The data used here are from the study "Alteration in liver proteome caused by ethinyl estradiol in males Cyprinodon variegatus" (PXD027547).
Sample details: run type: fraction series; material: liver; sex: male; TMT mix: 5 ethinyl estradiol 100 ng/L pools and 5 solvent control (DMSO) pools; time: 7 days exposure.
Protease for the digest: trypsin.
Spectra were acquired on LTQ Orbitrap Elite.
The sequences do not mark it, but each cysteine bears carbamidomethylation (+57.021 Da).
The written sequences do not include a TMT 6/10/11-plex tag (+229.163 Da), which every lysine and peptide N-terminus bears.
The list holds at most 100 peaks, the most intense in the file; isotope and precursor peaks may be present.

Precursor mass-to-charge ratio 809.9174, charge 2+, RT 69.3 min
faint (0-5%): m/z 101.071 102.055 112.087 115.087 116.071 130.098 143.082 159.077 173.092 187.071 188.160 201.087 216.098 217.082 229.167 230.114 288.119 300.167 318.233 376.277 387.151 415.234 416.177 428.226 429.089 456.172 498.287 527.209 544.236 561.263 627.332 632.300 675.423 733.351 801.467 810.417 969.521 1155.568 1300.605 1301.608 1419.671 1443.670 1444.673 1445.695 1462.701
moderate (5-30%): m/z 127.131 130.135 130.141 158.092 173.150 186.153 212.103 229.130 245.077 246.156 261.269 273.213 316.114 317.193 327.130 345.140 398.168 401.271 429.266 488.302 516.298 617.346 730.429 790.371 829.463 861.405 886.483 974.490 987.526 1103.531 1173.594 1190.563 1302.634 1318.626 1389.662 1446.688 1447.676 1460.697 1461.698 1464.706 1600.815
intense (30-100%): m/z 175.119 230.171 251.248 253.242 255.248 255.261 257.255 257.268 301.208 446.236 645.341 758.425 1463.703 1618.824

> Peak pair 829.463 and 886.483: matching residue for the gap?
The match is glycine (G): gap 57.020, residue mass 57.021.

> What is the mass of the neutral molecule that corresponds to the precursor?
In daltons, 1617.820, from (m/z − 1.00728) × 2.

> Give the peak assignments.
cleaved tag at 230.171, y4 at 446.236, prec at 1618.824, b4 at 645.341, y1 at 175.119, b5 at 758.425, b1 at 301.208, reporter ion at 127.131, y3 at 317.193, a1 at 273.213, b2 at 429.266, reporter ion at 130.141, b6 at 829.463, b7 at 886.483, a4 at 617.346, y10 at 974.490, y12 at 1190.563, y9 at 861.405, b10 at 1173.594, reporter ion at 130.135, y1-NH3 at 158.092, b3 at 516.298, y2-NH3 at 229.130, y13 at 1318.626, y8 at 790.371, int QSE at 345.140, int ADE at 316.114, a2 at 401.271, y11 at 1103.531, int AGT-H2O at 212.103, a5 at 730.429, a3 at 488.302, b8 at 987.526, int QSE-H2O at 327.130, b11 at 1302.634, y2 at 246.156, y5 at 561.263, y6 at 632.300, y3-NH3 at 300.167, y5-NH3 at 544.236, immonium R-NH3 at 112.087, immonium E at 102.055, y13-NH3 at 1301.608, y4-H2O at 428.226, int TAD at 288.119, b4-H2O at 627.332, b8-H2O at 969.521, b3-H2O at 498.287, immonium Q at 101.071, int ADEA at 387.151, int AGT at 230.114, a6 at 801.467, y7 at 733.351, y13-H2O at 1300.605

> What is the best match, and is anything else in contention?
AQSELAGTADEAAR, probability 0.99

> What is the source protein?
ATP synthase F(1) complex subunit delta, mitochondrial (A0A3Q2E3D0), residues 129 to 142.

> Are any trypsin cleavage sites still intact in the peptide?
No.

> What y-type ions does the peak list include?
y1, y2, y3, y4, y5, y6, y7, y8, y9, y10, y11, y12 and y13.

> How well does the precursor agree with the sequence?
theoretical_mz=809.9153; error=+2.5 ppm.